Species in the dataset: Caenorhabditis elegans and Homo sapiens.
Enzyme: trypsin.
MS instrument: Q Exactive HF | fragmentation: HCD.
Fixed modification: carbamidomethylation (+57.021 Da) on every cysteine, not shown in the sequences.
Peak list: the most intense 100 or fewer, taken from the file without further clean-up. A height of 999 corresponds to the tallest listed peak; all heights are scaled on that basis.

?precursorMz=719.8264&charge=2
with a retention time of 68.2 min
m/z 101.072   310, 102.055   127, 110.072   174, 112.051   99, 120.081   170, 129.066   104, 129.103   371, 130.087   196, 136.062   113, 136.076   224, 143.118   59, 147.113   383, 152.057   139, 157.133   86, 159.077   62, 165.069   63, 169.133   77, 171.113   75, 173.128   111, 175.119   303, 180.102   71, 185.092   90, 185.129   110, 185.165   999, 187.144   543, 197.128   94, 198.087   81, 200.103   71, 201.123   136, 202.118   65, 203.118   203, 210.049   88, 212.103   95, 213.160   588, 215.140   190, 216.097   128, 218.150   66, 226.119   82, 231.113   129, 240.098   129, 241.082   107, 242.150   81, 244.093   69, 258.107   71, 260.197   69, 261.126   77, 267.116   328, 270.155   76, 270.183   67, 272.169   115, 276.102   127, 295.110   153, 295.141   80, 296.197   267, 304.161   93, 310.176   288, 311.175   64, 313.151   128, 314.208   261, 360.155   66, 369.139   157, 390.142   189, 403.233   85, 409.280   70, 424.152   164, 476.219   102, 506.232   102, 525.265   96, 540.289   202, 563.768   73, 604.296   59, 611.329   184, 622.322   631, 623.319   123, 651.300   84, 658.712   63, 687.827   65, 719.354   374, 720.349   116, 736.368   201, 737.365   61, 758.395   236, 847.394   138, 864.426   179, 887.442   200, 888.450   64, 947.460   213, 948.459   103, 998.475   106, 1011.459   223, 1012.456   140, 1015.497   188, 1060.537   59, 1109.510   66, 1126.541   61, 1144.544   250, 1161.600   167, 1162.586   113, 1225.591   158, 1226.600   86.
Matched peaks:
  175.12 y1+
  304.16 y2+
  403.23 y3+
  540.29 y4+
  611.33 y5+
  758.40 y6+
  887.44 y7+
  1015.50 y8+
  1144.54 y9+
  295.11 b2+
  424.15 b3+
  998.48 y8-NH3+
  1126.54 y9-H2O+
  563.77 y9-H2O++
  231.11 b2-CH4SO+
  360.16 b3-CH4SO+
  267.12 a2+
  687.83 prec-CH4SO++
  101.07 imm(Q)
  102.06 imm(E)
  110.07 imm(H)
  120.08 imm(F)
  888.45 y7+ isotope
Best match: M(+15.99)FEQEFAHVER
Chance of being right: 0.99
Chemical formula: C63H91N17O20S
Precursor error: +2.5 ppm
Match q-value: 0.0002
Protein: L-type lectin-like domain-containing protein (ile-2, Q22170)
Protein positions: 267-277
Neutral mass: 1437.638 Da
Likely interfering peptide: IVTIM(+15.99)QNPSQYK (2+), giving y1+ 147.11, b2+ 213.16, y2+ 310.18, b3+ 314.21, y4+ 525.27, y5+ 622.32, y6+ 736.37, y7+ 864.43, y8+ 1011.46, y10+ 1225.59